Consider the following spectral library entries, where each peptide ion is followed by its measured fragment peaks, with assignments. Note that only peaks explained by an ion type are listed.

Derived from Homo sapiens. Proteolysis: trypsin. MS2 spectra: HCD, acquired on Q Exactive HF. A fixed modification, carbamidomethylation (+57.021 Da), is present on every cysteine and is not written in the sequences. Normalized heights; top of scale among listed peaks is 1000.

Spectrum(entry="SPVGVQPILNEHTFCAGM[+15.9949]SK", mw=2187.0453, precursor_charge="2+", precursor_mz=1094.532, peakList=[(129.103, 147, "y1-H2O+"), (157.097, 374, "a2+"), (169.133, 202, "int(PV-CO)"), (183.150, 46, "int(PI-CO)"), (185.092, 359, "b2+"), (197.128, 174, "int(PV)"), (211.145, 113, "int(PI)"), (228.135, 63, "int(VQ)"), (234.145, 117, "y2+"), (254.150, 206, "int(PVG)"), (266.150, 412, "b3-H2O+"), (284.160, 349, "b3+"), (285.156, 152, "int(GVQ)"), (313.187, 92, "a4+"), (317.183, 33, "y3-CH4SO+"), (323.172, 100, "b4-H2O+"), (339.204, 70, "int(QPI)"), (341.182, 953, "b4+"), (353.219, 257, "int(PVGV)"), (374.202, 137, "y4-CH4SO+"), (381.181, 30, "y3+"), (412.256, 768, "a5+"), (422.242, 163, "b5-H2O+"), (438.200, 194, "y4+"), (440.250, 917, "b5+"), (445.241, 112, "y5-CH4SO+"), (481.276, 166, "int(PVGVQ)"), (509.240, 124, "y5+"), (540.316, 74, "a6+"), (550.297, 363, "b6-H2O+"), (567.315, 78, "int(PILNE)"), (568.309, 557, "b6+"), (605.272, 94, "y6-CH4SO+"), (669.267, 161, "y6+"), (704.373, 89, "int(PILNEH)"), (752.341, 150, "y7-CH4SO+"), (778.446, 109, "b8+"), (778.879, 114, "y14-CH4SO++"), (810.880, 128, "y14++"), (816.333, 156, "y7+"), (853.383, 177, "y8-CH4SO+"), (865.901, 72, "y15-H2O++"), (866.403, 129, "y15-NH3++"), (917.387, 232, "y8+"), (952.953, 77, "y17++"), (990.447, 204, "y9-CH4SO+"), (1054.438, 242, "y9+"), (1062.536, 184, "prec-CH4SO++"), (1119.496, 128, "y10-CH4SO+"), (1233.533, 242, "y11-CH4SO+"), (1297.530, 235, "y11+"), (1346.617, 163, "y12-CH4SO+"), (1392.604, 34, "y12-H2O+"), (1410.622, 258, "y12+"), (1459.699, 35, "y13-CH4SO+"), (1523.695, 45, "y13+"), (1556.755, 1000, "y14-CH4SO+"), (1602.741, 103, "y14-H2O+"), (1603.728, 116, "y14-NH3+"), (1620.751, 836, "y14+"), (1731.787, 156, "y15-NH3+"), (1748.816, 30, "y15+"), (1840.896, 35, "y17-CH4SO+")])
Conf.: near certain

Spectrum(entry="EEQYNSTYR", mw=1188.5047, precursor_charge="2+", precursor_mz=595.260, peakList=[(136.076, 320, "Imm-Y"), (158.093, 43, "y1-NH3+"), (175.119, 371, "y1+"), (231.098, 268, "a2+"), (240.096, 161, "int(EQ-H2O)"), (241.082, 572, "b2-H2O+"), (258.108, 202, "int(EQ)"), (259.093, 103, "b2+"), (278.114, 51, "int(YN)"), (321.155, 183, "y2-NH3+"), (338.182, 310, "y2+"), (369.140, 511, "b3-H2O+"), (387.152, 42, "b3+"), (422.207, 30, "y3-NH3+"), (439.230, 212, "y3+"), (457.211, 39, "y7-H2O++"), (526.262, 687, "y4+"), (623.278, 302, "y5-NH3+"), (640.306, 985, "y5+"), (803.368, 1000, "y6+"), (913.411, 43, "y7-H2O+"), (914.398, 236, "y7-NH3+"), (931.426, 445, "y7+")])
Conf.: near certain

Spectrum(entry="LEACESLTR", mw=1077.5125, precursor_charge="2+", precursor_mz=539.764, peakList=[(133.043, 80, "Imm-C(cam)"), (173.091, 22, "int(EA-CO)"), (175.119, 174, "y1+"), (183.077, 24, "int(EA-H2O)"), (201.087, 36, "int(EA)"), (215.139, 546, "a2+"), (232.075, 43, "int(AC)"), (243.134, 403, "b2+"), (276.164, 28, "y2+"), (314.172, 33, "b3+"), (377.113, 30, "int(CES)"), (383.181, 39, "y6++"), (389.250, 38, "y3+"), (476.285, 259, "y4+"), (587.316, 53, "y5-H2O+"), (605.328, 225, "y5+"), (765.355, 325, "y6+"), (836.392, 1000, "y7+"), (947.429, 78, "y8-H2O+"), (965.438, 252, "y8+")])
Conf.: near certain